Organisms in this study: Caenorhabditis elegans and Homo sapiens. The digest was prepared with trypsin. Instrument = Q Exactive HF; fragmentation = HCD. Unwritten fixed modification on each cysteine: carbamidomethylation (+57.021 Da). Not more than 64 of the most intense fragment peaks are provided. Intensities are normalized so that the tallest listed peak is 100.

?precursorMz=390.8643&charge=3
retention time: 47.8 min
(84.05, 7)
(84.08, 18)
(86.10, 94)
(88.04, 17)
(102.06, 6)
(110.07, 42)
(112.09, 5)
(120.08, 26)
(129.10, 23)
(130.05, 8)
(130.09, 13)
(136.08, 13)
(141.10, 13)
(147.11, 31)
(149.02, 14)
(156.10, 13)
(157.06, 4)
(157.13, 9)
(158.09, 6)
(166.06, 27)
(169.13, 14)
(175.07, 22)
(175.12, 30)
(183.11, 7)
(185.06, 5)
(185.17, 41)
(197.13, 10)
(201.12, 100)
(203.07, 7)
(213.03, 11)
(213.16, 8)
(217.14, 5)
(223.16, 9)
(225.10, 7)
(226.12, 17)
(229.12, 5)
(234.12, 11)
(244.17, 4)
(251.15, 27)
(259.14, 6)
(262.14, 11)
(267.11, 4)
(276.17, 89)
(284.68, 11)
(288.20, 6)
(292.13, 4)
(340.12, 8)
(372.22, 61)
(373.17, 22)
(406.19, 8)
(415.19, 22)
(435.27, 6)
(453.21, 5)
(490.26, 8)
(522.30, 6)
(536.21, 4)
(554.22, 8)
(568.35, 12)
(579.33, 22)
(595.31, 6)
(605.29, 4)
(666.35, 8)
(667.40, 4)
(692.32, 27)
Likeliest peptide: DIIHSDVDTR (high)
Chemical formula: C48H79N15O19
Calculated mass: 1169.5677 Da
Precursor mass error: +2.9 ppm
Bonds covered: 7 of 9
Protein: Laminin-like protein lam-2 (lam-2, Q18823)
Position in protein: 1463-1472
Organism: Caenorhabditis elegans
Measured neutral mass: 1169.571 Da
Order not fixed by the main ion series: D1-I2, V7-D8
What each peak is:
86.10 → imm L/I
88.04 → a(1)
110.07 → imm H
112.09 → imm R-NH3
158.09 → y(1)-NH3
175.07 → int(SD-CO)
175.12 → y(1)
185.06 → int(SD-H2O)
201.12 → a(2)
203.07 → int(SD)
223.16 → int(IH-CO)
225.10 → int(HS)
229.12 → b(2)
251.15 → int(IH)
259.14 → y(2)-NH3
276.17 → y(2)
340.12 → int(HSD)
406.19 → y(7)-H2O++
415.19 → y(7)++
453.21 → int(IHSD)
490.26 → y(4)
605.29 → y(5)
692.32 → y(6)